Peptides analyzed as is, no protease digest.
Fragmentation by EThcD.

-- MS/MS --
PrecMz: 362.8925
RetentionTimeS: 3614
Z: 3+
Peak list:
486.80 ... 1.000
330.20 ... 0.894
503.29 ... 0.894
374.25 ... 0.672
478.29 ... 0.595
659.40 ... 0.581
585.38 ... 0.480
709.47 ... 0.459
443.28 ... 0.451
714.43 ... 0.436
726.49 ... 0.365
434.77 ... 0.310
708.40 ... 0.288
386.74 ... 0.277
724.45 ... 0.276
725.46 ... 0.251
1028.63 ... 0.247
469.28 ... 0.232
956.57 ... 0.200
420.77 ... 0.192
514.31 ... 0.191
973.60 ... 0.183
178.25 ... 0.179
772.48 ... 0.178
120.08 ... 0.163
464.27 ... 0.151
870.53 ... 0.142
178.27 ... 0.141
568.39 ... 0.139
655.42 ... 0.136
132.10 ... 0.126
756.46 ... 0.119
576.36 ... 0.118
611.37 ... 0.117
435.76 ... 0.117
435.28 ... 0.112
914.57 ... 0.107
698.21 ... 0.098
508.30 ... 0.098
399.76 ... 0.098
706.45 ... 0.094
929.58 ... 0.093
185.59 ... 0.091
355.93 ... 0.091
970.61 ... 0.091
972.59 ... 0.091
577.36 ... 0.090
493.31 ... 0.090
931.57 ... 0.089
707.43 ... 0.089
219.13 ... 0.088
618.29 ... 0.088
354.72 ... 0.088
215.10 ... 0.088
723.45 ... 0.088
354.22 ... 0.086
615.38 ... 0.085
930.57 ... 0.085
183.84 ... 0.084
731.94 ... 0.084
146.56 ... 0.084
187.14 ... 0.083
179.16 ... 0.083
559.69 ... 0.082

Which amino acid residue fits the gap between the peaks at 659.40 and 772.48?
A difference of 113.08 is observed; it matches leucine or isoleucine (L/I), residue mass 113.08.

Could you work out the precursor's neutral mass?
From (m/z − 1.00728) × 3 we get 1085.656 Da.

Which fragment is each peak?
y1	132.10
y2	219.13
c5^2+	330.20
c3	374.25
c6^2+	386.74
b7^2+	434.77
c7^2+	443.28
b8-H2O^2+	469.28
b8^2+	478.29
c8^2+	486.80
y8^2+	493.31
c4	503.29
z5	585.38
c5	659.40
z6	714.43
c6	772.48
z7	870.53
c8	972.59

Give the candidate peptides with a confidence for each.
{"TVRERLISL": "near certain, 99%"}

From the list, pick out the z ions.
z5, z6 and z7.

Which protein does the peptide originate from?
Microtubule-actin cross-linking factor 1, isoforms 1/2/3/4/5 (MACF1, Q9UPN3), residues 2459 to 2467.